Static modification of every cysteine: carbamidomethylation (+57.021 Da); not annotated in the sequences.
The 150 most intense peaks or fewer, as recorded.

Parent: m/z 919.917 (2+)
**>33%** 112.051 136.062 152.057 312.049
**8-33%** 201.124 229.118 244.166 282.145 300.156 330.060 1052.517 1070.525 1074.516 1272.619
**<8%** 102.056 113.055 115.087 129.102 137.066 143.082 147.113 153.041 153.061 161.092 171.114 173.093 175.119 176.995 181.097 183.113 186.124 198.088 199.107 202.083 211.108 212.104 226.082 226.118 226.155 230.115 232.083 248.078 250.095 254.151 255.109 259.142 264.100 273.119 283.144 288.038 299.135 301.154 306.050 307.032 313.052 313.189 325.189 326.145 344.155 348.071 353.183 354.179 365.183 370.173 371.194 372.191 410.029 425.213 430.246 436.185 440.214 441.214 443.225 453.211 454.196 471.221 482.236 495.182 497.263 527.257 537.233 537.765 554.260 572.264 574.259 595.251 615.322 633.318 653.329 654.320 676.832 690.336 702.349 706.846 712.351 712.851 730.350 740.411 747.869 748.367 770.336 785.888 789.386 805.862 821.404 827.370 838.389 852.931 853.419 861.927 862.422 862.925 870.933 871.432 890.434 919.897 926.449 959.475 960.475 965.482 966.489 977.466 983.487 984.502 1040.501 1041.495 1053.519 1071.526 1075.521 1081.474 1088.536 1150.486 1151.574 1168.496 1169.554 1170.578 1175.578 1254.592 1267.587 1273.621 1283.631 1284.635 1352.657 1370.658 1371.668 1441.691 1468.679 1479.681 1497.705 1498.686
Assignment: EVAASNVSGGESRPSS[Phospho]PK, 0.85; else EVAASNVSGGESRPS[Phospho]SPK, 0.10
The peaks do not settle the modification site.
PTMs: phosphorylation on S16
Molecular formula: C71H120N23O32P
Monoisotopic mass: 1837.8207 Da
Cleavages seen: 10 of 17
Observed mass: 1837.819 Da
Order not shown by the fragments: E1-V2, S5-N6, G9-E11, S12-R13, P14-S16
Ion assignments under the best match: 102.056 a1, 129.102 y1-18, 147.113 y1, 201.124 a2, 202.083 int SGG, 211.108 b2-18, 212.104 int AAS-18, 226.155 y2-18, 229.118 b2, 230.115 int AAS, 244.166 y2, 255.109 int ASN-18, 273.119 int ASN, 282.145 b3-18, 283.144 int SNV-18, 300.156 b3, 301.154 int SNV, 313.189 y3-98, 344.155 int AASN, 353.183 b4-18, 371.194 b4, 372.191 int ASNV, 440.214 b5-18, 441.214 b5-18+i, 554.260 b6-18, 572.264 b6, 595.251 y5, 653.329 b7-18, 654.320 b7-17, 740.411 y7-98, 770.336 y15(2+), 805.862 y16(2+), 838.389 y7, 870.933 precursor-98(2+), 871.432 precursor-98(2+)+i, 983.487 y10-98, 984.502 y10-98+i, 1070.525 y11-98, 1071.526 y11-98+i, 1081.474 y10, 1150.486 y11-18, 1168.496 y11, 1267.587 y12, 1283.631 y13-98, 1284.635 y13-98+i, 1370.658 y14-98, 1371.668 y14-98+i, 1441.691 y15-98, 1497.705 b16-98, 1498.686 b16-98+i

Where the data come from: organism=Neurospora crassa. Experimental condition: strain: FGSC 2489; genotype: wild type; medium: Vogel's salts, pre-grown on 2% sucrose; treatment: D-galacturonic acid + L-rhamnose; dose: 1 mM each; time: 2 minute; extract: IMAC phosphopeptide enrichment. Instrument for these spectra: Q Exactive.